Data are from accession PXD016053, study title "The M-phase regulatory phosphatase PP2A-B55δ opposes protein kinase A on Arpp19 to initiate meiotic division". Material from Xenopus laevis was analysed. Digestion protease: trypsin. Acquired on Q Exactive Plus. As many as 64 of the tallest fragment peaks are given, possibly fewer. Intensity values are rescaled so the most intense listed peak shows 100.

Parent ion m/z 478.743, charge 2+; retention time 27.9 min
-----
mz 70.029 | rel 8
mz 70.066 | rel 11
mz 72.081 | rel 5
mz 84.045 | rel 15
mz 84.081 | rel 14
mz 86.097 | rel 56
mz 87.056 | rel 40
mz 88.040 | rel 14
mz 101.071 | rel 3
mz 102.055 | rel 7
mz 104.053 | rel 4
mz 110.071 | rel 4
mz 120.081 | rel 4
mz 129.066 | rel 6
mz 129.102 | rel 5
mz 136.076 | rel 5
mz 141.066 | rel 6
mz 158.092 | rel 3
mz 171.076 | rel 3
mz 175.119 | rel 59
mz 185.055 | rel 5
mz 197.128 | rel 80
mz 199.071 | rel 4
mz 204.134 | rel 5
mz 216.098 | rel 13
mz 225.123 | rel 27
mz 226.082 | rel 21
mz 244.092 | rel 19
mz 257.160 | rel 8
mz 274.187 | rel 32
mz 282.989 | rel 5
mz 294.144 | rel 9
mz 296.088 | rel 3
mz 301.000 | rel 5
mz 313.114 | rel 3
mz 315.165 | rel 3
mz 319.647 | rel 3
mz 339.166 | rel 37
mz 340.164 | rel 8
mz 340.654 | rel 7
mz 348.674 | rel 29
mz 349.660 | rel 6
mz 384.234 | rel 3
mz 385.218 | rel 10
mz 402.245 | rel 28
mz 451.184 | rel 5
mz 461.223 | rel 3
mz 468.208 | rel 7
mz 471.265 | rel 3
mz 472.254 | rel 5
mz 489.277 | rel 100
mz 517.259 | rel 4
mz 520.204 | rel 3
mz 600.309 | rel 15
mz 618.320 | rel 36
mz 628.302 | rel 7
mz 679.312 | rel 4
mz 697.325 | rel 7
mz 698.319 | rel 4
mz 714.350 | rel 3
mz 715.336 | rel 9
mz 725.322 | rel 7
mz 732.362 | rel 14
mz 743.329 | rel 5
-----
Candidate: [Gln->pyro-Glu]-QLNESQVR
How sure: 0.99
Elemental formula: C39H65N13O15; Calculated monoisotopic mass: 955.4723 Da; Bonds covered: 6 of 7; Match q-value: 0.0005; Protein match: Serine/threonine-protein phosphatase (ppp2cb.L, A0A974DU18); Position in protein: 22-29; Measured neutral mass: 955.471 Da
Interpreted peaks: y4 at 489.277, a2 at 197.128, y1 at 175.119, imm(L/I) at 86.097, imm(N) at 87.056, b3 at 339.166, y5 at 618.320, y2 at 274.187, y3 at 402.245, b2 at 225.123, internal NE-H2O at 226.082, internal NE at 244.092, a1 at 84.045, y5-H2O at 600.309, y6 at 732.362, internal SQ at 216.098, y3-NH3 at 385.218, y6-NH3 at 715.336, y2-NH3 at 257.160, b4 at 468.208, imm(E) at 102.055, y4-NH3 at 472.254, imm(V) at 72.081, b4-NH3 at 451.184, y1-NH3 at 158.092, y6-H2O at 714.350, internal SQV at 315.165, y3-H2O at 384.234, y4-H2O at 471.265, imm(Q) at 101.071